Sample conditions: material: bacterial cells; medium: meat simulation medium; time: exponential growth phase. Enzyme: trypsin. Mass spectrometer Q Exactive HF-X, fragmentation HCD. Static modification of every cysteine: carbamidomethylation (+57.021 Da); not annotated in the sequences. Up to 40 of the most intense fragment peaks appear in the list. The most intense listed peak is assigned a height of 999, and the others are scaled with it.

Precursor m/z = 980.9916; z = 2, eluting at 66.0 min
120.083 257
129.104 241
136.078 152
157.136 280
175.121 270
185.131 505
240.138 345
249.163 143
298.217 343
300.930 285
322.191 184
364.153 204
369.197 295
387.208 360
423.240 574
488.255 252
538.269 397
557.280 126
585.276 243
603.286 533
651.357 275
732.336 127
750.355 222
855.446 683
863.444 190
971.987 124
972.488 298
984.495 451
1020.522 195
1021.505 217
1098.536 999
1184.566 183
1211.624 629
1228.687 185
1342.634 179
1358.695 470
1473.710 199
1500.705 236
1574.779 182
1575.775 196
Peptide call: (pyro)-QKFTDFLNEGFIDTFR
Match probability: 99%
Modified residues: cyclisation to pyroglutamate on the N-terminus; Formula: C92H129N21O27; Calculated monoisotopic mass: 1959.9367 Da; Intensity explained: 71%; Cleavages seen: 13 of 15; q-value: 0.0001; Order taken from the database: Q1-K2, G10-F11
Assignments: y1+ +R = 175.121, y2+ +F = 322.191, y3+ +T = 423.240, y4+ +D = 538.269, y5+ +I = 651.357, y7+ +GF = 855.446, y8+ +E = 984.495, y9+ +N = 1098.536, y10+ +L = 1211.624, y11+ +F = 1358.695, y12+ +D = 1473.710, y13+ +T = 1574.779, b2+ +(pyro)-QK = 240.138, b3+ +F = 387.208, b4+ +T = 488.255, b5+ +D = 603.286, b6+ +F = 750.355, b7+ +L = 863.444, b3-H2O+ = 369.197, b5-H2O+ = 585.276, b6-H2O+ = 732.336, p-H2O++ = 971.987, int FTD = 364.153, immonium F = 120.083, y13+ isotope = 1575.775